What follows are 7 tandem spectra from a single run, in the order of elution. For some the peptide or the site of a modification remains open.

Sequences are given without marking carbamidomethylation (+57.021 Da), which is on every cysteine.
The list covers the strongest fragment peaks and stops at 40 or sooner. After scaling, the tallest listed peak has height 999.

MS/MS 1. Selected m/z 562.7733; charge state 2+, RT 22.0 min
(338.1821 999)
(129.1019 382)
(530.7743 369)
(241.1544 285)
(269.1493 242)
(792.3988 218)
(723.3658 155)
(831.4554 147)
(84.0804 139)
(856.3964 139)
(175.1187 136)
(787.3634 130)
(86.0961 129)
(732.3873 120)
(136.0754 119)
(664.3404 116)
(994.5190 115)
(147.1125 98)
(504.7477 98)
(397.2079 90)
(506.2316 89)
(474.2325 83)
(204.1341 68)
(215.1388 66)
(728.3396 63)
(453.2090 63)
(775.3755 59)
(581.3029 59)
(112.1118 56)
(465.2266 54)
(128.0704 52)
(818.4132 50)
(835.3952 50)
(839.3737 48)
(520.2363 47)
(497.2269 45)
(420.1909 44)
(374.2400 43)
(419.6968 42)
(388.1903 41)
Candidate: [+26.0157]-IEQM[+15.9949]KDYR
Conf.: 65%
Assignments:
(338.1821 999) "y2"
(129.1019 382) "unassigned"
(530.7743 369) "parent-64^2"
(241.1544 285) "a2"
(269.1493 242) "b2"
(792.3988 218) "y6-64"
(723.3658 155) "b6-64"
(831.4554 147) "unassigned"
(84.0804 139) "K-17 immonium"
(856.3964 139) "y6"
(175.1187 136) "y1"
(787.3634 130) "b6"
(86.0961 129) "L/I immonium"
(732.3873 120) "unassigned"
(136.0754 119) "Y immonium"
(664.3404 116) "y5-64"
(994.5190 115) "unassigned"
(147.1125 98) "unassigned"
(504.7477 98) "unassigned"
(397.2079 90) "b3"
(506.2316 89) "unassigned"
(474.2325 83) "unassigned"
(204.1341 68) "unassigned"
(215.1388 66) "unassigned"
(728.3396 63) "y5"
(453.2090 63) "y3"
(775.3755 59) "unassigned"
(581.3029 59) "y4"
(112.1118 56) "a1"
(465.2266 54) "unassigned"
(128.0704 52) "unassigned"
(818.4132 50) "unassigned"
(835.3952 50) "unassigned"
(839.3737 48) "y6-17"
(520.2363 47) "unassigned"
(497.2269 45) "unassigned"
(420.1909 44) "y6-17^2"
(374.2400 43) "unassigned"
(419.6968 42) "y6-18^2"
(388.1903 41) "unassigned"

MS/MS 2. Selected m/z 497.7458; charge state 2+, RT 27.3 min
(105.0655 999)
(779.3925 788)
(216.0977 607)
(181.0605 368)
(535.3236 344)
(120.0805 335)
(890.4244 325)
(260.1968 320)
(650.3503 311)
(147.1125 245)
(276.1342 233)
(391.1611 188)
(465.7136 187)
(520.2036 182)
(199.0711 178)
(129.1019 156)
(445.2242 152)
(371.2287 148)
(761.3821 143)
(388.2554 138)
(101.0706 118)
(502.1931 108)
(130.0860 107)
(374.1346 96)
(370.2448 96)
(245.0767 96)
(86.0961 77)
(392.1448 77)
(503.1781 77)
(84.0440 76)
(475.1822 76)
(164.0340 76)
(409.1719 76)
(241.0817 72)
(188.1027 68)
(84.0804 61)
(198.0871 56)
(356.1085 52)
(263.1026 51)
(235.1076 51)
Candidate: SQEDFQLK
Conf.: 99%
Assignments:
(105.0655 999) "unassigned"
(779.3925 788) "y6"
(216.0977 607) "b2"
(181.0605 368) "unassigned"
(535.3236 344) "y4"
(120.0805 335) "F immonium"
(890.4244 325) "y7-17"
(260.1968 320) "y2"
(650.3503 311) "y5"
(147.1125 245) "y1"
(276.1342 233) "int FQ"
(391.1611 188) "int DFQ"
(465.7136 187) "unassigned"
(520.2036 182) "int QEDF"
(199.0711 178) "b2-17"
(129.1019 156) "y1-18"
(445.2242 152) "y7-18^2"
(371.2287 148) "y3-17"
(761.3821 143) "y6-18"
(388.2554 138) "y3"
(101.0706 118) "Q immonium"
(502.1931 108) "unassigned"
(130.0860 107) "y1-17"
(374.1346 96) "int EDF-18"
(370.2448 96) "y3-18"
(245.0767 96) "int ED"
(86.0961 77) "L/I immonium"
(392.1448 77) "int EDF"
(503.1781 77) "unassigned"
(84.0440 76) "E-18 immonium"
(475.1822 76) "unassigned"
(164.0340 76) "unassigned"
(409.1719 76) "unassigned"
(241.0817 72) "unassigned"
(188.1027 68) "a2"
(84.0804 61) "K-17 immonium"
(198.0871 56) "b2-18"
(356.1085 52) "unassigned"
(263.1026 51) "int DF"
(235.1076 51) "int DF-28"

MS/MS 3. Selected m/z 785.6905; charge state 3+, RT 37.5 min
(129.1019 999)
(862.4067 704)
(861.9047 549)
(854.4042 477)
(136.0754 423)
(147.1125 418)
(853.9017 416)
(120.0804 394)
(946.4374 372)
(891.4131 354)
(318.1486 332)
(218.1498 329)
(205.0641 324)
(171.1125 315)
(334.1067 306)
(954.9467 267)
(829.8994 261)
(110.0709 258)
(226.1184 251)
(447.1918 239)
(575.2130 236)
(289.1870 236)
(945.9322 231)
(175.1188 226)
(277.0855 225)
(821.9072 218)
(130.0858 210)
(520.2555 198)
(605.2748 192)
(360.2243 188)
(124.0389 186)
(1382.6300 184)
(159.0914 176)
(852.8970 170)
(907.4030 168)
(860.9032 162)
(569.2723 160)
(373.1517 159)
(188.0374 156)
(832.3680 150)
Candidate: LGM[+15.9949]EWPQM[+31.9898]SDLKGWQCAAAK
Conf.: 85%
Assignments:
(129.1019 999) "y1-18"
(862.4067 704) "y15^2 M+1"
(861.9047 549) "y15^2"
(854.4042 477) "unassigned"
(136.0754 423) "unassigned"
(147.1125 418) "y1"
(853.9017 416) "unassigned"
(120.0804 394) "unassigned"
(946.4374 372) "y16-17^2"
(891.4131 354) "y8"
(318.1486 332) "b3"
(218.1498 329) "y2"
(205.0641 324) "unassigned"
(171.1125 315) "b2"
(334.1067 306) "int GM[+15.9949]E"
(954.9467 267) "y16^2"
(829.8994 261) "unassigned"
(110.0709 258) "unassigned"
(226.1184 251) "unassigned"
(447.1918 239) "b4"
(575.2130 236) "unassigned"
(289.1870 236) "y3"
(945.9322 231) "y16-18^2"
(175.1188 226) "unassigned"
(277.0855 225) "unassigned"
(821.9072 218) "unassigned"
(130.0858 210) "y1-17"
(520.2555 198) "y5"
(605.2748 192) "unassigned"
(360.2243 188) "y4"
(124.0389 186) "unassigned"
(1382.6300 184) "unassigned"
(159.0914 176) "W immonium"
(852.8970 170) "y15-18^2"
(907.4030 168) "unassigned"
(860.9032 162) "unassigned"
(569.2723 160) "b5-64"
(373.1517 159) "unassigned"
(188.0374 156) "unassigned"
(832.3680 150) "unassigned"

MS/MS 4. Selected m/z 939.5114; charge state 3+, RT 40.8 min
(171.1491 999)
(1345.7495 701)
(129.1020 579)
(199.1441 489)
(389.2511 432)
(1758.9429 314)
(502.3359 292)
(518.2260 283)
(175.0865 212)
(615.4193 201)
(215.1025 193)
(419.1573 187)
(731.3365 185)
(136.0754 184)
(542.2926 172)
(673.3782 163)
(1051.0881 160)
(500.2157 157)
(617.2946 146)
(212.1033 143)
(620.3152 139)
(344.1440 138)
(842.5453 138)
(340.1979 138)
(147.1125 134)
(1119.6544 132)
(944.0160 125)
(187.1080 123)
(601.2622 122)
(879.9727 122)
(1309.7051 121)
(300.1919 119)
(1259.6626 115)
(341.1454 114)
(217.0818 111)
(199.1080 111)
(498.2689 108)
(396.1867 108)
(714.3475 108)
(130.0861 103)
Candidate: VVTDW[+15.9949]VTIKPNTTPENYNILIGGKK
Conf.: 75%
Assignments:
(171.1491 999) "a2"
(1345.7495 701) "y12"
(129.1020 579) "y1-18"
(199.1441 489) "b2"
(389.2511 432) "y4"
(1758.9429 314) "y16"
(502.3359 292) "y5"
(518.2260 283) "int VTDW[+15.9949]"
(175.0865 212) "unassigned"
(615.4193 201) "y6"
(215.1025 193) "unassigned"
(419.1573 187) "int TDW[+15.9949]"
(731.3365 185) "int PENYNI"
(136.0754 184) "Y immonium"
(542.2926 172) "unassigned"
(673.3782 163) "y12^2"
(1051.0881 160) "y19^2"
(500.2157 157) "unassigned"
(617.2946 146) "b5"
(212.1033 143) "int PN"
(620.3152 139) "unassigned"
(344.1440 138) "unassigned"
(842.5453 138) "y8"
(340.1979 138) "int KPN"
(147.1125 134) "y1"
(1119.6544 132) "y10"
(944.0160 125) "y17^2"
(187.1080 123) "unassigned"
(601.2622 122) "unassigned"
(879.9727 122) "y16^2"
(1309.7051 121) "y23^2"
(300.1919 119) "b3"
(1259.6626 115) "unassigned"
(341.1454 114) "int PEN"
(217.0818 111) "int TD"
(199.1080 111) "int TP"
(498.2689 108) "unassigned"
(396.1867 108) "unassigned"
(714.3475 108) "unassigned"
(130.0861 103) "y1-17"

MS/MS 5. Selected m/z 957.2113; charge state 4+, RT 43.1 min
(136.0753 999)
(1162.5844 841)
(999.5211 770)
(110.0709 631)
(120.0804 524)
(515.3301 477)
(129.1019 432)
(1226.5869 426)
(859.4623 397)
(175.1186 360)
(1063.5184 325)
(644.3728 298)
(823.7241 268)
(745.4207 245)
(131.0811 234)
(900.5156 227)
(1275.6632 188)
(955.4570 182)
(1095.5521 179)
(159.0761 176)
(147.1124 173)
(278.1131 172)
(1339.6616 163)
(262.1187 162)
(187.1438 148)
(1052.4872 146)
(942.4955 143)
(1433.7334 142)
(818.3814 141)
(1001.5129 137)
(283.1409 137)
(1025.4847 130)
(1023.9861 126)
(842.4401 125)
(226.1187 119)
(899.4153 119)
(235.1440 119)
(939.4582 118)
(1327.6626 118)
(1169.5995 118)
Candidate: SAFNFH[+15.9949]TYDIDRVDVLHGPQGTLYGM[+15.9949]NTEGGLIR
Conf.: 30%
Assignments:
(136.0753 999) "Y immonium"
(1162.5844 841) "y11-64"
(999.5211 770) "y10-64"
(110.0709 631) "H immonium"
(120.0804 524) "F immonium"
(515.3301 477) "y5"
(129.1019 432) "unassigned"
(1226.5869 426) "y11"
(859.4623 397) "y8"
(175.1186 360) "y1"
(1063.5184 325) "y10"
(644.3728 298) "y6"
(823.7241 268) "unassigned"
(745.4207 245) "y7"
(131.0811 234) "a2"
(900.5156 227) "unassigned"
(1275.6632 188) "y12-64"
(955.4570 182) "b16^2"
(1095.5521 179) "unassigned"
(159.0761 176) "b2"
(147.1124 173) "unassigned"
(278.1131 172) "unassigned"
(1339.6616 163) "y12"
(262.1187 162) "int FN"
(187.1438 148) "unassigned"
(1052.4872 146) "b18^2"
(942.4955 143) "y9-64"
(1433.7334 142) "y14-64"
(818.3814 141) "unassigned"
(1001.5129 137) "unassigned"
(283.1409 137) "int GPQ"
(1025.4847 130) "unassigned"
(1023.9861 126) "b17^2"
(842.4401 125) "y8-17"
(226.1187 119) "int PQ"
(899.4153 119) "unassigned"
(235.1440 119) "unassigned"
(939.4582 118) "unassigned"
(1327.6626 118) "unassigned"
(1169.5995 118) "unassigned"

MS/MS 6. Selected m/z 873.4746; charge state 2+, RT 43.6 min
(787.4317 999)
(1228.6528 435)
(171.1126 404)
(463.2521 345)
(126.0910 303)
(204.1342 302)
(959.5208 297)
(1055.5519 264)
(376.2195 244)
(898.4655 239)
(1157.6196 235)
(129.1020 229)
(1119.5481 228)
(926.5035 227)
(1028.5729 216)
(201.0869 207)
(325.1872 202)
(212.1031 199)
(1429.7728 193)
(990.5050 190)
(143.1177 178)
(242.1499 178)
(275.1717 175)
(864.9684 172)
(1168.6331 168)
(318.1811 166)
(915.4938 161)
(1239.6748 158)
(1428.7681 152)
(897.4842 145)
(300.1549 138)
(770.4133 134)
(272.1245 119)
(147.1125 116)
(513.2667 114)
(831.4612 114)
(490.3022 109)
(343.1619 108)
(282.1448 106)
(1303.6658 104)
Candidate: [+42.0106]-KFSIAELQPNISTAGK
Conf.: 85%
Assignments:
(787.4317 999) "y8"
(1228.6528 435) "y12"
(171.1126 404) "b1"
(463.2521 345) "y5"
(126.0910 303) "unassigned"
(204.1342 302) "y2"
(959.5208 297) "b8"
(1055.5519 264) "unassigned"
(376.2195 244) "y4"
(898.4655 239) "y9-17"
(1157.6196 235) "y11"
(129.1020 229) "y1-18"
(1119.5481 228) "unassigned"
(926.5035 227) "unassigned"
(1028.5729 216) "y10"
(201.0869 207) "int AE"
(325.1872 202) "int PNI"
(212.1031 199) "int PN"
(1429.7728 193) "y14 M+1"
(990.5050 190) "unassigned"
(143.1177 178) "a1"
(242.1499 178) "int LQ"
(275.1717 175) "y3"
(864.9684 172) "parent-17^2"
(1168.6331 168) "unassigned"
(318.1811 166) "b2"
(915.4938 161) "y9"
(1239.6748 158) "unassigned"
(1428.7681 152) "y14"
(897.4842 145) "y9-18"
(300.1549 138) "unassigned"
(770.4133 134) "unassigned"
(272.1245 119) "unassigned"
(147.1125 116) "y1"
(513.2667 114) "int PNIST"
(831.4612 114) "b7"
(490.3022 109) "unassigned"
(343.1619 108) "unassigned"
(282.1448 106) "unassigned"
(1303.6658 104) "unassigned"

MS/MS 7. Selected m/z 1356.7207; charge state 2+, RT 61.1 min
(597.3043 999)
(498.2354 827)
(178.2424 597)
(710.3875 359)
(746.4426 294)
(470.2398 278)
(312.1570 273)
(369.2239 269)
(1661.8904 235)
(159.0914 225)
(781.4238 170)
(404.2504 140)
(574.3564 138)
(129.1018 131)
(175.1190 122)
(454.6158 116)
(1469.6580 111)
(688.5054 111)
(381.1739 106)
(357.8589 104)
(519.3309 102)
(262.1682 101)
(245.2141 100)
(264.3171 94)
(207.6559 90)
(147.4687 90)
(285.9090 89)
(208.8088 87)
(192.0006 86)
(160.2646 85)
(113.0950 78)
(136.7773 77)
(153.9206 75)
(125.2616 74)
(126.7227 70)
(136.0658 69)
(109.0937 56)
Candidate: [+26.0157]-VGEWVIAVGNPYNLNNTVTAGIVSAK
Conf.: 40%
Assignments:
(597.3043 999) "b5"
(498.2354 827) "b4"
(178.2424 597) "unassigned"
(710.3875 359) "b6"
(746.4426 294) "y8"
(470.2398 278) "a4"
(312.1570 273) "b3"
(369.2239 269) "unassigned"
(1661.8904 235) "y16"
(159.0914 225) "W immonium"
(781.4238 170) "b7"
(404.2504 140) "y4"
(574.3564 138) "y6"
(129.1018 131) "y1-18"
(175.1190 122) "unassigned"
(454.6158 116) "unassigned"
(1469.6580 111) "unassigned"
(688.5054 111) "unassigned"
(381.1739 106) "unassigned"
(357.8589 104) "unassigned"
(519.3309 102) "unassigned"
(262.1682 101) "unassigned"
(245.2141 100) "unassigned"
(264.3171 94) "unassigned"
(207.6559 90) "unassigned"
(147.4687 90) "unassigned"
(285.9090 89) "unassigned"
(208.8088 87) "unassigned"
(192.0006 86) "unassigned"
(160.2646 85) "unassigned"
(113.0950 78) "unassigned"
(136.7773 77) "unassigned"
(153.9206 75) "unassigned"
(125.2616 74) "unassigned"
(126.7227 70) "unassigned"
(136.0658 69) "unassigned"
(109.0937 56) "unassigned"

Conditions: The analysed material came from Prevotella intermedia ATCC 25611 = DSM 20706. Sample details: strain: ATCC 25611; medium: brain-heart infusion and tryptic soy broth with hemin, vitamin K and cysteine; time: 24 h growth. Proteolysis: trypsin. The peptides were measured on Orbitrap Fusion Lumos.